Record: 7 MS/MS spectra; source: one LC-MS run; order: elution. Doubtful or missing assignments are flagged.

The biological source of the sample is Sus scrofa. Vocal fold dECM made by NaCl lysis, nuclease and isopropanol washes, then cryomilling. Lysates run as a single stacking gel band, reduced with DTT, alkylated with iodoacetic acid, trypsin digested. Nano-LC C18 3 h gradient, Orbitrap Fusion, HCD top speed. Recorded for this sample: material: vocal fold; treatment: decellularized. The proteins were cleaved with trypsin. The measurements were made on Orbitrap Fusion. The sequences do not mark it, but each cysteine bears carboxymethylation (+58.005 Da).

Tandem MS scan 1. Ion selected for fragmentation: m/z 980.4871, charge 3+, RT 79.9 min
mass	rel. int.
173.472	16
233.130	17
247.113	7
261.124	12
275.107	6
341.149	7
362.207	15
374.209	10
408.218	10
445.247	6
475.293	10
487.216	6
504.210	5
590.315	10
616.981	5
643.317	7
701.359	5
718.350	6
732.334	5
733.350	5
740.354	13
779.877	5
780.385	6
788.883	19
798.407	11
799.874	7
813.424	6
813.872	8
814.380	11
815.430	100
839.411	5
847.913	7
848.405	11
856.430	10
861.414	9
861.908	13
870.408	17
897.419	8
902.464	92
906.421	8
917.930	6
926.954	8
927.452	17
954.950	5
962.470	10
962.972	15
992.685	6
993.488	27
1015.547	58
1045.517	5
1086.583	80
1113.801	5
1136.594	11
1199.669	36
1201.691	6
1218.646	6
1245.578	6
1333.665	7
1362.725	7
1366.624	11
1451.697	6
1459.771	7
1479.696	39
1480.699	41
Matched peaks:
362.207	y3
475.293	y4
590.315	y5
815.430	y7
408.218	y7(2+)
902.464	y8
1015.547	y9
1086.583	y10
1199.669	y11
1362.725	y12
1459.771	y13
1136.594	y21(2+)
275.107	b2
504.210	b4
993.488	b8
1479.696	b13
740.354	b13(2+)
788.883	b14(2+)
870.408	b15(2+)
926.954	b16(2+)
962.470	b17(2+)
701.359	y6-NH3
798.407	y7-NH3
779.877	b14-H2O(2+)
861.414	b15-H2O(2+)
861.908	b15-NH3(2+)
247.113	a2
1451.697	a13
233.130	int PY-CO
261.124	int PY
341.149	int PQD
374.209	int PYI
445.247	int PYIA
487.216	int PSSTN
780.385	b14-H2O(2+)+i
927.452	b16(2+)+i
962.972	b17(2+)+i
1480.699	b13+i
Rank 1: ICQTYGLRPSSTNPYIALSPQDINTK isolated at M+1 - very likely
Formula: C128H204N34O43S

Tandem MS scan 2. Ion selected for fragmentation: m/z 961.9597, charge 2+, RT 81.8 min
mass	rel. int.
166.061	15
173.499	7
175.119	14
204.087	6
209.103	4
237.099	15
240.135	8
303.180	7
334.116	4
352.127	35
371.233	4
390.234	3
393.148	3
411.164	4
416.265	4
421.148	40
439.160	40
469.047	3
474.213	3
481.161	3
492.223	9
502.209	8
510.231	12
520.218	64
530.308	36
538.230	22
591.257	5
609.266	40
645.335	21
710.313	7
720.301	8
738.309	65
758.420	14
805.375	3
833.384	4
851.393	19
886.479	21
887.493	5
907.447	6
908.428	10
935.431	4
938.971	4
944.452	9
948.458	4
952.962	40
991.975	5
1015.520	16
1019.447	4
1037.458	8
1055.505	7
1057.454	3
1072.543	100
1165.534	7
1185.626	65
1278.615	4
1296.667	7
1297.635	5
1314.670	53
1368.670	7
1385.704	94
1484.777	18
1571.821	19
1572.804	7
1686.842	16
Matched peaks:
175.119	y1
303.180	y2
416.265	y3
530.308	y4
645.335	y5
758.420	y6
886.479	y7
1015.520	y8
1072.543	y9
1185.626	y10
1314.670	y11
1385.704	y12
1484.777	y13
1571.821	y14
1686.842	y15
166.061	b1
237.099	b2
352.127	b3
439.160	b4
538.230	b5
609.266	b6
738.309	b7
851.393	b8
1037.458	b10
1278.615	b12
1055.505	y9-NH3
1296.667	y11-H2O
1297.635	y11-NH3
1368.670	y12-NH3
334.116	b3-H2O
421.148	b4-H2O
520.218	b5-H2O
591.257	b6-H2O
720.301	b7-H2O
833.384	b8-H2O
1019.447	b10-H2O
510.231	b10-H2O(2+)
209.103	a2
411.164	a4
710.313	a7
952.962	parent-H2O(2+)
Rank 1: [+27.9949]-HADSVAELGEQIDNLQR - very likely
Formula: C79H127N25O31
Precursor error: -4.2 ppm
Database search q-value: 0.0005

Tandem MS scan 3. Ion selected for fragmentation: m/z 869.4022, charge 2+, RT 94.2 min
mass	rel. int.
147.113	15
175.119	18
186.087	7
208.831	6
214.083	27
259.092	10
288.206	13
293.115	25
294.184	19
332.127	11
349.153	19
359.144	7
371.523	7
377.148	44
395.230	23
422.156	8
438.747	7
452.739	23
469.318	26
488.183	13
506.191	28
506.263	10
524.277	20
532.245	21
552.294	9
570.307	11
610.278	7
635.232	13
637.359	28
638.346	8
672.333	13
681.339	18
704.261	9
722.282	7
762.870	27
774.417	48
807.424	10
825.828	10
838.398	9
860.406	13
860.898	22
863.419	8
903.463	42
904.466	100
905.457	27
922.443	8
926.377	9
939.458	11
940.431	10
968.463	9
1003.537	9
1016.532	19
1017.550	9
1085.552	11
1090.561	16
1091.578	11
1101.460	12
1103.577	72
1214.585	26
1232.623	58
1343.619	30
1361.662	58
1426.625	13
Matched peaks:
147.113	y1
294.184	y2
395.230	y3
524.277	y4
637.359	y5
774.417	y6
903.463	y7
1016.532	y8
1103.577	y9
552.294	y9(2+)
1232.623	y10
1361.662	y11
681.339	y11(2+)
762.870	y12(2+)
214.083	b2
377.148	b3
506.191	b4
635.232	b5
1101.460	b9
506.263	y4-H2O
672.333	y11-H2O(2+)
488.183	b4-H2O
704.261	b6-H2O
1426.625	b12-H2O
186.087	a2
349.153	a3
860.406	parent-H2O(2+)
860.898	parent-NH3(2+)
259.092	int EE
293.115	int YE
422.156	int YEE
Rank 1: [+27.9949]-NAYEESLEHLETFK - very likely
Formula: C77H112N18O28
Precursor error: +0.3 ppm
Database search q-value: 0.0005

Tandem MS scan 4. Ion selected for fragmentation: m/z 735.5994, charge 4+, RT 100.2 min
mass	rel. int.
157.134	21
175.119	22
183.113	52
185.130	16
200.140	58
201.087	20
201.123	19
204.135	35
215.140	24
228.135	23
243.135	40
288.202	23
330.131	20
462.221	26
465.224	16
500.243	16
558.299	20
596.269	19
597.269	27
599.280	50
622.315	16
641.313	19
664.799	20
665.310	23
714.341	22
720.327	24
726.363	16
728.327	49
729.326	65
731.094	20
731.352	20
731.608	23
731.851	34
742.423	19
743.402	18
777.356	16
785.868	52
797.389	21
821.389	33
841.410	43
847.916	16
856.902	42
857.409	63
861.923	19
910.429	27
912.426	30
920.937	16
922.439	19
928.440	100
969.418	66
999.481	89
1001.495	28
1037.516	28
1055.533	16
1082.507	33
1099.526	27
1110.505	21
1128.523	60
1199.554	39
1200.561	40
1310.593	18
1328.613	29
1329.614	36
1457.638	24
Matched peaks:
204.135	y2
462.221	y4
599.280	y5
728.327	y6
841.410	y7
928.440	y8
999.481	y9
500.243	y9(2+)
1128.523	y10
1199.554	y11
1328.613	y12
664.799	y12(2+)
1457.638	y13
729.326	y13(2+)
785.868	y14(2+)
821.389	y15(2+)
856.902	y16(2+)
920.937	y17(2+)
228.135	b2
857.409	b7
1099.526	b9
910.429	y8-H2O
1110.505	y10-H2O
1310.593	y12-H2O
720.327	y13-H2O(2+)
777.356	y14-NH3(2+)
912.426	y17-NH3(2+)
596.269	b5-H2O
969.418	b8-NH3
1082.507	b9-NH3
641.313	b11-NH3(2+)
797.389	b14-H2O(2+)
861.923	b15-H2O(2+)
200.140	a2
731.094	parent-H2O(4+)
731.352	parent-NH3(4+)
157.134	int AL-CO
183.113	int SL-H2O
185.130	int AL
201.087	int EA
201.123	int SL
215.140	int EI-CO
243.135	int EI
330.131	int EEA
731.608	parent-NH3(4+)+i
1200.561	y11+i
1329.614	y12+i
Rank 1: QVEQEKS[+27.9949]EIQAALEEAEASLEHEEGK - likely or QVEQEK[+27.9949]SEIQAALEEAEASLEHEEGK - long shot

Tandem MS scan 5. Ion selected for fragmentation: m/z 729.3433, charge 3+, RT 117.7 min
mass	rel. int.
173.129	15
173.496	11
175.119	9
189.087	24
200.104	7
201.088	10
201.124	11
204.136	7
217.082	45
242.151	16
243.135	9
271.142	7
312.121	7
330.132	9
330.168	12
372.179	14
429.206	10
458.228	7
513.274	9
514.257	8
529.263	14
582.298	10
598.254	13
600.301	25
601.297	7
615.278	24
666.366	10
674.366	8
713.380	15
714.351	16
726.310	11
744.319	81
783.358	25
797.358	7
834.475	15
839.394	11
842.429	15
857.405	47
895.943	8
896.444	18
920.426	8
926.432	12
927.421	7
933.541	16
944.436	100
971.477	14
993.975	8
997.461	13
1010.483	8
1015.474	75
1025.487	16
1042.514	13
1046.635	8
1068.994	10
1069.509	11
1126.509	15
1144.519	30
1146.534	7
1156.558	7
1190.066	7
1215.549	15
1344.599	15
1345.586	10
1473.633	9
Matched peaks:
204.136	y2
615.278	y5
744.319	y6
857.405	y7
429.206	y7(2+)
944.436	y8
1015.474	y9
1144.519	y10
1215.549	y11
1344.599	y12
1473.633	y13
217.082	b2
330.168	b3
458.228	b4
529.263	b5
600.301	b6
713.380	b7
842.429	b8
971.477	b9
1042.514	b10
927.421	b17(2+)
598.254	y5-NH3
726.310	y6-H2O
839.394	y7-H2O
926.432	y8-H2O
997.461	y9-H2O
1126.509	y10-H2O
920.426	y17-NH3(2+)
582.298	b6-H2O
1025.487	b10-NH3
189.087	a2
173.129	int SL-CO
200.104	int QA
201.088	int EA
201.124	int SL
242.151	int IQ
243.135	int EI
271.142	int QAA
312.121	int EEA-H2O
330.132	int EEA
372.179	int LEE
Rank 1: SEIQAALEEAEASLEH[+15.9949]EEGK - long shot or SELQAALEEAEASLEH[+15.9949]EEGK - long shot

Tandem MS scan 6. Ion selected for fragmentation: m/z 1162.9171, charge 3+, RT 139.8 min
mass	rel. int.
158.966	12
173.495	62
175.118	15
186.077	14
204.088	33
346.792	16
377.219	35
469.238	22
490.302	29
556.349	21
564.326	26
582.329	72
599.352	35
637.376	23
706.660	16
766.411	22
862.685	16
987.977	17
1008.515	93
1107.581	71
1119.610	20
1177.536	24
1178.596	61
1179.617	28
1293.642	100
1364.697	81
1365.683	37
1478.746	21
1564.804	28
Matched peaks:
175.118	y1
377.219	y3
490.302	y4
637.376	y5
766.411	y6
1008.515	y8
1107.581	y9
1178.596	y10
1293.642	y11
1364.697	y12
1564.804	y14
599.352	b6
582.329	b6-NH3
Rank 1: LGATR[+0.9840]VPSSSYGAGELLDFSLADAVNQEFLTTR - very likely
Formula: C153H240N40O53
Precursor error: -0.6 ppm

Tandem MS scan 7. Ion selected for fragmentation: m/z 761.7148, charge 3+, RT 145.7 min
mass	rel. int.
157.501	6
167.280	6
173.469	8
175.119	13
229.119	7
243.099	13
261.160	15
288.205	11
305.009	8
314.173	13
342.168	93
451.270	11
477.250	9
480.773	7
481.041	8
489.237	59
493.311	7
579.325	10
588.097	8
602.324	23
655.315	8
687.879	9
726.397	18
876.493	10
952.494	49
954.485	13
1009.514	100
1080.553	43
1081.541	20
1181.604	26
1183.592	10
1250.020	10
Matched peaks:
175.119	y1
288.205	y2
451.270	y3
579.325	y4
726.397	y5
952.494	y7
1009.514	y8
1080.553	y9
1181.604	y10
243.099	b2
342.168	b3
489.237	b4
602.324	b5
314.173	a3
229.119	int ID
261.160	int FL
Rank 1: [+27.9949]-DVVFLIDGSQTAGPEFQYIR - very likely
Formula: C104H155N25O33
Precursor error: +0.3 ppm
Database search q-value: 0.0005